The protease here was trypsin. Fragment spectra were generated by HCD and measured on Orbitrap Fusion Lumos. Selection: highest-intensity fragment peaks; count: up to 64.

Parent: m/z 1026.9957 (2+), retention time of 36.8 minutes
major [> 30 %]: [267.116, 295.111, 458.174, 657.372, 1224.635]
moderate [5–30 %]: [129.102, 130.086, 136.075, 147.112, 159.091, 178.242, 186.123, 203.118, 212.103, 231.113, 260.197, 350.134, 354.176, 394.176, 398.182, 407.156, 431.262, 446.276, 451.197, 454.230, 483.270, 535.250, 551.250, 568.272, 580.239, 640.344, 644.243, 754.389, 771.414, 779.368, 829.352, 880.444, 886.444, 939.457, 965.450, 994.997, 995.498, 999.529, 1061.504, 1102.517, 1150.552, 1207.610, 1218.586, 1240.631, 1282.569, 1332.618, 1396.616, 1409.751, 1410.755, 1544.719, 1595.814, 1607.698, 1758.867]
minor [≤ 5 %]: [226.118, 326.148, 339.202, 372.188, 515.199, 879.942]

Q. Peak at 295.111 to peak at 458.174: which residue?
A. The gap comes to 163.063. The residue that fits is tyrosine (Y), residue mass 163.063.

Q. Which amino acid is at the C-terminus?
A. The residue is lysine (K).

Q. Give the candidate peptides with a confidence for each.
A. M[+15.9949]FYGEGKPQLDNPNWLK
Match probability: 99%

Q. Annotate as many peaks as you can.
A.
129.102 y1-H2O
130.086 y1-NH3
136.075 Y immonium
147.112 y1
159.091 W immonium
186.123 int. GK
212.103 int. NP
226.118 int. PQ
231.113 b2-CH4SO
260.197 y2
267.116 a2
295.111 b2
326.148 int. NPN
339.202 int. PQL
350.134 int. YGE
372.188 int. GEGK
394.176 b3-CH4SO
398.182 int. PNW
407.156 int. YGEG
446.276 y3
451.197 b4-CH4SO
454.230 int. PQLD
458.174 b3
515.199 b4
568.272 int. PQLDN
580.239 b5-CH4SO
640.344 y5-NH3
644.243 b5
657.372 y5
754.389 y6-NH3
771.414 y6
829.352 b7
879.942 y15 2+
886.444 y7
994.997 precursor-CH4SO 2+
995.498 precursor-CH4SO 2+ iso1
999.529 y8
1207.610 y10-NH3
1224.635 y10
1282.569 b11
1332.618 b12-CH4SO
1396.616 b12
1409.751 y12
1410.755 y12 iso1
1595.814 y14
1607.698 b14
1758.867 y15

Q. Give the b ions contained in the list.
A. b2, b3, b4, b5, b7, b11, b12 and b14.

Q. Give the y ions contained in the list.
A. y1, y2, y3, y5, y6, y7, y8, y10, y12, y14 and y15.

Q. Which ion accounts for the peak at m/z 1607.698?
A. You are looking at b14 at m/z 1607.698, which corresponds to the first 14 residues (MFYGEGKPQLDNPN), charge 1+.